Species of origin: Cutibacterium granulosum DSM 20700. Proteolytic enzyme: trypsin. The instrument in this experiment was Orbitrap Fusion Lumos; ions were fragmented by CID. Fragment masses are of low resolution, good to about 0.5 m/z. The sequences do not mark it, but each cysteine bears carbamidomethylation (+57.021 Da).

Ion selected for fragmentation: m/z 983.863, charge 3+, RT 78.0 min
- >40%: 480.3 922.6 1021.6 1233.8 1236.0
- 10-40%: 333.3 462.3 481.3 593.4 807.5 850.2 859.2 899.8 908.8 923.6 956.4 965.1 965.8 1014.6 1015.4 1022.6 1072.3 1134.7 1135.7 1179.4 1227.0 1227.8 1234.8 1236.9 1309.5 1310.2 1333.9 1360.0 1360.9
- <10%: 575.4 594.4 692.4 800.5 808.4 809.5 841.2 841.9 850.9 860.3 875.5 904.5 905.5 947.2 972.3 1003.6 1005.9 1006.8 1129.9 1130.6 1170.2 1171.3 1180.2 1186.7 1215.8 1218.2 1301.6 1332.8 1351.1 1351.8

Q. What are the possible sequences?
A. GPVVHGTNLPESLAGSTVVLVDDVLFTGR 99%

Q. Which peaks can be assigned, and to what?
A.
y3: 333.3
y4: 480.3
y5: 593.4
y6: 692.4
y7: 807.5
y8: 922.6
y9: 1021.6
y10: 1134.7
y11: 1233.8
y12: 1332.8
b9: 875.5
b18++: 859.2
b19++: 908.8
b21++: 1014.6
b22++: 1072.3
b23++: 1129.9
b24++: 1179.4
b25++: 1236.0
b26++: 1309.5
b27++: 1360.0
y5-H2O: 575.4
y8-H2O: 904.5
y9-H2O: 1003.6
y11-H2O: 1215.8
b17-H2O++: 800.5
b18-H2O++: 850.2
b24-H2O++: 1170.2
b25-H2O++: 1227.0
y4-H2O or a5: 462.3
b19-H2O++ or y26+++: 899.8
b20++ or y28+++: 965.1
y4 M+1: 481.3
y5 M+1: 594.4
y7 M+1: 808.4
y8 M+1: 923.6
y9 M+1: 1022.6
y10 M+1: 1135.7
y11 M+1: 1234.8

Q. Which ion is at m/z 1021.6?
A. The peak at m/z 1021.6 is assigned to y9, which represents the last 9 residues (VDDVLFTGR), charge 1+.